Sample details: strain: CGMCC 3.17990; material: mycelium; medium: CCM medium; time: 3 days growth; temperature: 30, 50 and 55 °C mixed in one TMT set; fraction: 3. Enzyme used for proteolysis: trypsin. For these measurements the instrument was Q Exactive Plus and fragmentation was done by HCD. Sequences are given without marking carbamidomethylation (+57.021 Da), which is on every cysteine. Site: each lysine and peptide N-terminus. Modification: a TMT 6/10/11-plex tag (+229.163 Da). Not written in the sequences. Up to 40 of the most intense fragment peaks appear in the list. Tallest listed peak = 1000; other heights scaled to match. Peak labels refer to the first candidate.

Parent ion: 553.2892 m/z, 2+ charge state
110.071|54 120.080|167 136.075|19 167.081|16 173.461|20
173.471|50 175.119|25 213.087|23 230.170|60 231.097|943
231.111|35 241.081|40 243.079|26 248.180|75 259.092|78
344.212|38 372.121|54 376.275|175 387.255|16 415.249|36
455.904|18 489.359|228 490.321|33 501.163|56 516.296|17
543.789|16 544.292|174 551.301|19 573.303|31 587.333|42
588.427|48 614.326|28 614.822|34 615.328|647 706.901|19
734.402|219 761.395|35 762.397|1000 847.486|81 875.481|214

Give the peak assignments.
y2+ at 231.097 | b1+ at 344.212 | b2+ at 415.249 | b3+ at 544.292 | b4+ at 615.328 | b5+ at 762.397 | b6+ at 875.481 | y2-H2O+ at 213.087 | a2+ at 387.255 | a3+ at 516.296 | a4+ at 587.333 | a5+ at 734.402 | a6+ at 847.486 | imm(F) at 120.080 | intact tag at 230.170

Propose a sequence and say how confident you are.
NAEAFIPD, 99%